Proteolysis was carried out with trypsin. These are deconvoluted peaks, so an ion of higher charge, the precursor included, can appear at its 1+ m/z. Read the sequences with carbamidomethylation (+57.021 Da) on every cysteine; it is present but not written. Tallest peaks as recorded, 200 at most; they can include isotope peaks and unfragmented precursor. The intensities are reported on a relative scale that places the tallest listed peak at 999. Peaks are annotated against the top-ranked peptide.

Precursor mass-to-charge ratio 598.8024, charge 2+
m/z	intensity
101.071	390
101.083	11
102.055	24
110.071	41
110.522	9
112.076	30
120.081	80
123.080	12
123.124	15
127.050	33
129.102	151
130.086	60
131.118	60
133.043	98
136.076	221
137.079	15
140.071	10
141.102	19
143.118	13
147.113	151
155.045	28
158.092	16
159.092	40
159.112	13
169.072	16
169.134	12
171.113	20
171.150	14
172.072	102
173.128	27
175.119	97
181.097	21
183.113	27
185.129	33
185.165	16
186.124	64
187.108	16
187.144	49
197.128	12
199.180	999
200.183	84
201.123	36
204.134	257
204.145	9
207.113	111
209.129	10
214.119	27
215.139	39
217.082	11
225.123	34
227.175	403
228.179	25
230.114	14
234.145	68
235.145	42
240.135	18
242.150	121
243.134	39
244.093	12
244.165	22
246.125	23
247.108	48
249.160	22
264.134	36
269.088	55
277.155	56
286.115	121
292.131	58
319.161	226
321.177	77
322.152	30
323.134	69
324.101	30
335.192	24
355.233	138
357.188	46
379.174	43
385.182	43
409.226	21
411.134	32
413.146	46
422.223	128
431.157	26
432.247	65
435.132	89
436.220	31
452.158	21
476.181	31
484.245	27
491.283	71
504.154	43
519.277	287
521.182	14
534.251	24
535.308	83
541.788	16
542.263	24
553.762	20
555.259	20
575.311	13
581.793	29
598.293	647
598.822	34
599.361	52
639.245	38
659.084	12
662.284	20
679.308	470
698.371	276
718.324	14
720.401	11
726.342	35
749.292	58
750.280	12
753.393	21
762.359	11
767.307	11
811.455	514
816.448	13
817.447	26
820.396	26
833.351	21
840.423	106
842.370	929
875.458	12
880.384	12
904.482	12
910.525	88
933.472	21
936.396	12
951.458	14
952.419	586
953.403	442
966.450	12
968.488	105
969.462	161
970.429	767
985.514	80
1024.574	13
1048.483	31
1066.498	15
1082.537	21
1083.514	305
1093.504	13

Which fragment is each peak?
147.113 -> y(1), 204.134 -> y(2), 319.161 -> y(3), 432.247 -> y(4), 519.277 -> y(5), 679.308 -> y(6), 842.370 -> y(7), 970.429 -> y(8), 1083.514 -> y(9), 542.263 -> y(9)++, 227.175 -> b(2), 355.233 -> b(3), 129.102 -> y(1)-H2O, 130.086 -> y(1)-NH3, 186.124 -> y(2)-H2O, 187.108 -> y(2)-NH3, 662.284 -> y(6)-NH3, 952.419 -> y(8)-H2O, 953.403 -> y(8)-NH3, 199.180 -> a(2), 173.128 -> int SI-CO, 183.113 -> int SI-H2O, 201.123 -> int SI, 242.150 -> int LQ, 264.134 -> int QY-CO, 292.131 -> int QY, 324.101 -> int YC, 411.134 -> int YCS, 452.158 -> int QYC, 476.181 -> int CSID, 101.071 -> immonium Q, 133.043 -> immonium C(cam), 136.076 -> immonium Y, 137.079 -> immonium Y iso1, 200.183 -> a(2) iso1, 228.179 -> b(2) iso1

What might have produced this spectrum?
{"ILQYCSIDGK": "confident, 99%"}

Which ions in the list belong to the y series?
y1, y2, y3, y4, y5, y6, y7, y8 and y9.